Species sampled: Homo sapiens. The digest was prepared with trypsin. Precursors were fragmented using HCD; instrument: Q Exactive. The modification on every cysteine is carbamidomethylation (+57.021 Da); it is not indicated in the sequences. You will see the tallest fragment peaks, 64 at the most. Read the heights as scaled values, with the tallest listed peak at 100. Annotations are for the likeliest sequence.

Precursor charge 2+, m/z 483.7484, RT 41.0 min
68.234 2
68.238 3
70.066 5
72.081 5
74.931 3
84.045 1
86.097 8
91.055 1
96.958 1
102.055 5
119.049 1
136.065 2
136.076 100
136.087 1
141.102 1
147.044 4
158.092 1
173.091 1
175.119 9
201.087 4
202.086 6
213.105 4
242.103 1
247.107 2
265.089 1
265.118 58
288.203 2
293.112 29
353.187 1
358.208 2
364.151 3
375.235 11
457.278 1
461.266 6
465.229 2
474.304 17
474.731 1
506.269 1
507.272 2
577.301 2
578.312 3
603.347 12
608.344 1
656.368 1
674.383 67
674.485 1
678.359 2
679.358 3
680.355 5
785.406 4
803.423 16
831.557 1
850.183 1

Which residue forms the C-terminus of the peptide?
R = arginine.

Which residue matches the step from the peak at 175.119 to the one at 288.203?
The spacing of 113.084 matches leucine or isoleucine (L/I), whose residue mass is 113.084.

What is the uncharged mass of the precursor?
A neutral mass of 965.482 Da follows from (m/z − 1.00728) × 2.

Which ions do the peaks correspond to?
ion	m/z
y1 +R	175.119
y2 +L	288.203
y3 +S	375.235
y4 +V	474.304
y5 +E	603.347
y6 +A	674.383
y7 +E	803.423
b2 +YE	293.112
b3 +A	364.151
y1-NH3	158.092
y3-NH3	358.208
y4-NH3	457.278
y6-H2O	656.368
a2	265.118
internal EA-CO	173.091
internal EA	201.087
V immonium	72.081
E-H2O immonium	84.045
L/I immonium	86.097
E immonium	102.055
Y immonium	136.076

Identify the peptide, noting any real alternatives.
  YEAEVSLR [high, 99%]